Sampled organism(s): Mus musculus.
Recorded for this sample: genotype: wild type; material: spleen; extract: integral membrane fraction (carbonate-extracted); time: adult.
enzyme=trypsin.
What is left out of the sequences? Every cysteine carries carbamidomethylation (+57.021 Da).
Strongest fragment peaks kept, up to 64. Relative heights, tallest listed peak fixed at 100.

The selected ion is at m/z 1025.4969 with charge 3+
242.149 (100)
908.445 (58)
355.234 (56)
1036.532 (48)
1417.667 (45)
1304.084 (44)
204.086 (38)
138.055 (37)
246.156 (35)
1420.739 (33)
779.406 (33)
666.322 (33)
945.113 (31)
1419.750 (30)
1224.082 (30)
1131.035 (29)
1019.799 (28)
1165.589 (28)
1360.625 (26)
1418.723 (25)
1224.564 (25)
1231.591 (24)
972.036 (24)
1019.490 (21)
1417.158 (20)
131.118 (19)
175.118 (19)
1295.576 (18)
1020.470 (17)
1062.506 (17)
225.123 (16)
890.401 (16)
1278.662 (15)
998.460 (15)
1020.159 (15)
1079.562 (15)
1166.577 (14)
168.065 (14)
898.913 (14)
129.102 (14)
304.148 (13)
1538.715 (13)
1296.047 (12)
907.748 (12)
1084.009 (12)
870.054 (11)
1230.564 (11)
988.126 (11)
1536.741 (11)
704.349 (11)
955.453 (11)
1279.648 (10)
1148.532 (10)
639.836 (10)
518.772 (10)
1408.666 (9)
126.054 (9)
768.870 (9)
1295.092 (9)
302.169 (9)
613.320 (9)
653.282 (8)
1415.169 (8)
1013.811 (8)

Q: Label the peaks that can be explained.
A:
242.149 b2
908.445 y7
355.234 b3
1036.532 y8
1417.667 y23++ 13C
1304.084 y21++
246.156 y2
779.406 y6
666.322 y5
945.113 y23+++
1224.082 y20++
1131.035 y18++
1165.589 y9
1360.625 y22++
1019.490 p-H2O+++
1417.158 y23++
175.118 y1
1295.576 y21-NH3++
1062.506 y17++
225.123 b2-NH3
890.401 b15-NH3++
1278.662 y10
998.460 y16++
1079.562 b9
1166.577 b10
898.913 b15++
1538.715 b13
1084.009 b18++
1536.741 y12
704.349 y11++
955.453 b16++
1148.532 b19++
639.836 y10++
518.772 y8++
1408.666 y23-NH3++
768.870 y12++
1295.092 y21-H2O++
1415.169 b23++

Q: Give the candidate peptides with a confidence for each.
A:
1. LQLLCGEHKSENEEELEKELYQEAR (0.99)